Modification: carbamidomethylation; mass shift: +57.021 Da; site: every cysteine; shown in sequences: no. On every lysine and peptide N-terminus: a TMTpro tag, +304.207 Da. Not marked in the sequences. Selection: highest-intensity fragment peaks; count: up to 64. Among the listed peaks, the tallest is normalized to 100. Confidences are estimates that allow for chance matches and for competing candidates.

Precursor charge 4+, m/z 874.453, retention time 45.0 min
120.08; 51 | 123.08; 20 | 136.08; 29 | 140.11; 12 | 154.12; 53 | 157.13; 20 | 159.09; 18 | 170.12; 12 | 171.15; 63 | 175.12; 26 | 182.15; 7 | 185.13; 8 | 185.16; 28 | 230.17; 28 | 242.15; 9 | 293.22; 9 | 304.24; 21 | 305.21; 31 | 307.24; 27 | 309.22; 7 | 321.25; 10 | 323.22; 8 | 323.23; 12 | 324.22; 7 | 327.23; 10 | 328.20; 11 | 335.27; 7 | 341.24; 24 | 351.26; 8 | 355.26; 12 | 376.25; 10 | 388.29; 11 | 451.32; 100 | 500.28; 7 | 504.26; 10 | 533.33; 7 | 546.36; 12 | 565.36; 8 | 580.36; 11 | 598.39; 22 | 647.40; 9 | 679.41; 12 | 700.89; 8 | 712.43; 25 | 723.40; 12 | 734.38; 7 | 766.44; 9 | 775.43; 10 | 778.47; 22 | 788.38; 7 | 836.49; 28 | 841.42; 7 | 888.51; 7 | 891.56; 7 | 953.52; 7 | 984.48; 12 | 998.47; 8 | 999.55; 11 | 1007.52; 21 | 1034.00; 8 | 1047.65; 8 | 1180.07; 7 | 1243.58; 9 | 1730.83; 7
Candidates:
1. AGLTMNDIDAFEFHEAFSGQILANFK - 0.90
Elemental formula: C147[13C]14H242N34[15N]4O46S
Calculated monoisotopic mass: 3493.7837 Da
Bonds covered: 10 of 25
From protein: Trifunctional enzyme subunit beta, mitochondrial (Hadhb, Q99JY0)
Position in protein: 367-392
Peak identities: 451.32 y1 | 120.08 immonium F | 305.21 whole tag | 712.43 y3 | 598.39 y2 | 1007.52 b7 | 546.36 b3 | 376.25 b1 | 1243.58 b20^2+ | 766.44 y4-NH3 | 647.40 b4 | 1034.00 b16^2+ | 998.47 b15^2+

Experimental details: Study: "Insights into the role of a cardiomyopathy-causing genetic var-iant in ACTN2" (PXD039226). Species: Mus musculus. Sample details: strain: C57BL/6J; material: embryonic heart ventricle; time: embryonic day 15.5; multiplexed genotypes: wild type and homozygous Actn2 p.Met228Thr (6 each). The protein sample was treated with trypsin for digestion. Run on Q Exactive HF.